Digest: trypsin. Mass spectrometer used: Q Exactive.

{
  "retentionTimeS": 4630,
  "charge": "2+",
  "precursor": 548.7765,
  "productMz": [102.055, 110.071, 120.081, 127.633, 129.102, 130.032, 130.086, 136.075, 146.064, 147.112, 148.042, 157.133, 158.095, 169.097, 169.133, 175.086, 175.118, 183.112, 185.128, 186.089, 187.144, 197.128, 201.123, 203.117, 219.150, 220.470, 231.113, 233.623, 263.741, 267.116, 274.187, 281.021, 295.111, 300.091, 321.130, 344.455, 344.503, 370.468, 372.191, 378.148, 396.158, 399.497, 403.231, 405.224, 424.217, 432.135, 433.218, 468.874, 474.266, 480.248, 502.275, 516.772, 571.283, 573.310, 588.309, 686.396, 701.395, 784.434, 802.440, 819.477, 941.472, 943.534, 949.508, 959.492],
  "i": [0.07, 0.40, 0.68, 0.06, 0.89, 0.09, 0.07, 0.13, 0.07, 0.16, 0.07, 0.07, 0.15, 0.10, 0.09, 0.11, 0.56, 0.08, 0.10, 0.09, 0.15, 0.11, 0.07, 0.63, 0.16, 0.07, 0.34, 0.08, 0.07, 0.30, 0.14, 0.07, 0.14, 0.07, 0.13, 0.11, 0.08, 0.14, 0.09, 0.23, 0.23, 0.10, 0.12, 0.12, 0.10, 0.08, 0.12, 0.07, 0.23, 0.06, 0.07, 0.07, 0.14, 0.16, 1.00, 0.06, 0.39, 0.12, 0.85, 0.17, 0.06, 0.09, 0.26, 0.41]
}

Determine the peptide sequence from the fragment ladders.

The precursor ion (m/z 548.7765, charge 2+) has a neutral mass of 1095.538 Da.

Take water plus a proton (19.018) as the start and read the y series from the C-terminus:
y1 175.118: +156.100 = R
y2 274.187: +99.069 = V
y3 403.231: +129.044 = E
y4 474.266: +71.035 = A
y5 588.309: +114.043 = N
y6 701.395: +113.086 = L/I
y7 802.440: +101.045 = T
y8 949.508: +147.068 = F
Step from the last y ion to MH+: 147.04 = M(+15.99)

b ladder, starting at 1.007 for a proton, read from the N-terminus:
b2 295.111: +294.104 = possibly F + M(+15.99), or M + Y (order not shown)
b3 396.158: +101.047 = T

Peptide matched to the spectrum: M[+15.9949]FTINAEVR, computed mass 1095.538 Da. The ladders do not distinguish L from I.

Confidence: firm
Marked peaks: {"102.055": "immonium E", "120.081": "immonium F", "175.118": "y1", "186.089": "internal NA", "231.113": "b2-CH4SO", "267.116": "a2", "274.187": "y2", "295.111": "b2", "378.148": "b3-H2O", "396.158": "b3", "403.231": "y3", "474.266": "y4", "571.283": "y5-NH3", "588.309": "y5", "701.395": "y6", "784.434": "y7-H2O", "802.440": "y7", "949.508": "y8"}